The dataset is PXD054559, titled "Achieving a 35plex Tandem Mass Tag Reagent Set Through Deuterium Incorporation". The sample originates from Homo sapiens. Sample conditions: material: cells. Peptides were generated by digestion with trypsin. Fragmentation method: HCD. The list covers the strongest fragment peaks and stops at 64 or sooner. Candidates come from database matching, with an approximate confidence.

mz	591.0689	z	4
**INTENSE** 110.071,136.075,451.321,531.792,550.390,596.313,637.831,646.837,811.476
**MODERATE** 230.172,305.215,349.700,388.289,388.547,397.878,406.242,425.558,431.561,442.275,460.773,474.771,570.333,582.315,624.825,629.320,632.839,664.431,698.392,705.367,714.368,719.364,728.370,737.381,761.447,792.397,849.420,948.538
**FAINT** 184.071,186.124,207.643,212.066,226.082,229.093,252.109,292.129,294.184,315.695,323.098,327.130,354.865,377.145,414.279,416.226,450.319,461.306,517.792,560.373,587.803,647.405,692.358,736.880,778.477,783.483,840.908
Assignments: 451.321 y_1 | 550.390 y_2 | 664.431 y_3 | 778.477 y_4 | 442.275 b_1 | 570.333 b_2 | 698.392 b_3 | 349.700 b_3^2 | 811.476 b_4 | 406.242 b_4^2 | 948.538 b_5 | 474.771 b_5^2 | 531.792 b_6^2 | 354.865 b_6^3 | 596.313 b_7^2 | 397.878 b_7^3 | 646.837 b_8^2 | 431.561 b_8^3 | 728.370 b_9^2 | 792.397 b_10^2 | 849.420 b_11^2 | 647.405 y_3-NH3 | 761.447 y_4-NH3 | 587.803 b_7-NH3^2 | 637.831 b_8-H2O^2 | 719.364 b_9-H2O^2 | 840.908 b_11-NH3^2 | 414.279 a_1 | 783.483 a_4 | 229.093 int NN | 252.109 int HN | 292.129 int YQ | 110.071 immonium H | 136.075 immonium Y | 305.215 tag ion
Top hit: [TMTpro]-HQQLHNETYQNNVK[TMTpro] (almost certain)
Modified residues: a TMTpro tag on the N-terminus and a TMTpro tag on K14 | Elemental formula: C90[13C]14H163N27[15N]4O31 | Theoretical neutral mass: 2360.2482 Da | Precursor mass error: -0.7 ppm | Backbone bonds with an ion: 13 of 13 | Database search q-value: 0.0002 | Taxon: Homo sapiens | Neutral mass: 2360.246 Da | Order taken from the database: none